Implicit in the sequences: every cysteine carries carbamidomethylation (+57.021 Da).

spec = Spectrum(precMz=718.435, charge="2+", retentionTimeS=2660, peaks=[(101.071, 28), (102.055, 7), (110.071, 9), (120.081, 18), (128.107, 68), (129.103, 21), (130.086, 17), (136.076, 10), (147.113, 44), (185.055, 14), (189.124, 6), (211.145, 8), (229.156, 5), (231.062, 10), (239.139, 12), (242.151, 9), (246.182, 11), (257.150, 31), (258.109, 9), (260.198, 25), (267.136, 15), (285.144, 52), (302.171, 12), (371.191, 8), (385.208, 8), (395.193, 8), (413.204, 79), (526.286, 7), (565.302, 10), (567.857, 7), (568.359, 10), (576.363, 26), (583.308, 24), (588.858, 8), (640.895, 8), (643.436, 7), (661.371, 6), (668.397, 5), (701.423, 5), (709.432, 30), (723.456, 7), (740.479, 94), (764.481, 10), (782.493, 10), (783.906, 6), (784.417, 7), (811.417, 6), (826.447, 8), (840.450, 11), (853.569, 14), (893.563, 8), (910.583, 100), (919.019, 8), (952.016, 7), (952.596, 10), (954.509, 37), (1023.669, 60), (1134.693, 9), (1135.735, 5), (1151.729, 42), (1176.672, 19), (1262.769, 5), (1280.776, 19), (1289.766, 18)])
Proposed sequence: (+42.01)-LEQLGIPRQVLK (0.99)
Chemical formula: C65H114N18O18
Share of listed intensity explained: 79%
Bond coverage: 9 of 11
Protein: Rho GTPase-activating protein 1 (ARHGAP1, Q07960)
Protein's organism: Homo sapiens
Observed mass: 1434.855 Da
Marked peaks:
m/z 101.071: immonium Q
m/z 102.055: immonium E
m/z 128.107: a1
m/z 129.103: y1-H2O
m/z 130.086: y1-NH3
m/z 147.113: y1
m/z 211.145: int. IP
m/z 242.151: int. QL
m/z 257.150: a2
m/z 258.109: int. EQ
m/z 260.198: y2
m/z 267.136: b2-H2O
m/z 285.144: b2
m/z 371.191: int. EQL
m/z 385.208: a3
m/z 395.193: b3-H2O
m/z 413.204: b3
m/z 526.286: b4
m/z 565.302: b5-H2O
m/z 567.857: y10-NH3++
m/z 568.359: y10-NH3++ isotope
m/z 576.363: y10++
m/z 583.308: b5
m/z 640.895: y11++
m/z 643.436: y5
m/z 709.432: precursor-H2O++
m/z 723.456: y6-NH3
m/z 740.479: y6
m/z 853.569: y7
m/z 893.563: y8-NH3
m/z 910.583: y8
m/z 1023.669: y9
m/z 1134.693: y10-NH3
m/z 1151.729: y10
m/z 1176.672: b10
m/z 1262.769: y11-H2O
m/z 1280.776: y11
m/z 1289.766: b11

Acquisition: Species: Homo sapiens. Peptides were generated by digestion with trypsin. Fragmentation used: HCD.